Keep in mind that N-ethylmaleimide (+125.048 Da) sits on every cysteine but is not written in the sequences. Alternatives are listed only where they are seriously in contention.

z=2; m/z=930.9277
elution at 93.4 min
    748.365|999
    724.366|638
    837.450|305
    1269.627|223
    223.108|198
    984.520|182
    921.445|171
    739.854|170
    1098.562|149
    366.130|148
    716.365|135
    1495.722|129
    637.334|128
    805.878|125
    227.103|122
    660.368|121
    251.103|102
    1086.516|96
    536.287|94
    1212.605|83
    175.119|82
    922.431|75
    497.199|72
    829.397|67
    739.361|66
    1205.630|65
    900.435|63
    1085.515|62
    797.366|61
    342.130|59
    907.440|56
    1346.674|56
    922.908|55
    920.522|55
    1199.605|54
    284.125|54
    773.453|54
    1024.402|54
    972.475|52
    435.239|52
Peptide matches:
  SYDPEGNNFISTTM[Oxidation]LR (firm)
Elemental formula: C79H121N21O29S | Precursor error: +2.6 ppm | Share of listed intensity explained: 84% | Protein: Ubiquitin carboxyl-terminal hydrolase MINDY-3 homolog (mindy3, Q9VWN5) | Precursor neutral mass: 1859.841 Da | Stretches of unproven order: S1-Y2, P4-E5, M14-L15
Ion assignments: 175.119 = y1 | 435.239 = y3 | 536.287 = y4 | 637.334 = y5 | 724.366 = y6 | 837.450 = y7 | 984.520 = y8 | 1098.562 = y9 | 1212.605 = y10 | 1269.627 = y11 | 1495.722 = y13 | 748.365 = y13^2+ | 805.878 = y14^2+ | 251.103 = b2 | 366.130 = b3 | 1024.402 = b9 | 660.368 = y6-64 | 773.453 = y7-64 | 920.522 = y8-64 | 1205.630 = y11-64 | 716.365 = y13-64^2+ | 739.361 = y13-18^2+ | 739.854 = y13-17^2+ | 797.366 = y14-17^2+ | 223.108 = a2 | 227.103 = int(PE) | 284.125 = int(PEG) | 342.130 = int(DPE)

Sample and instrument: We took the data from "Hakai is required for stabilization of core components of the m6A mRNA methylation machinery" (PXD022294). Source organism: Drosophila melanogaster. Experimental condition: strain: S2R+; material: cells; silac mix: Hakai knockdown (heavy) vs lacZ control knockdown (light), forward. Digestion of the proteins employed trypsin. Acquisition details: instrument Q Exactive Plus, fragmentation HCD.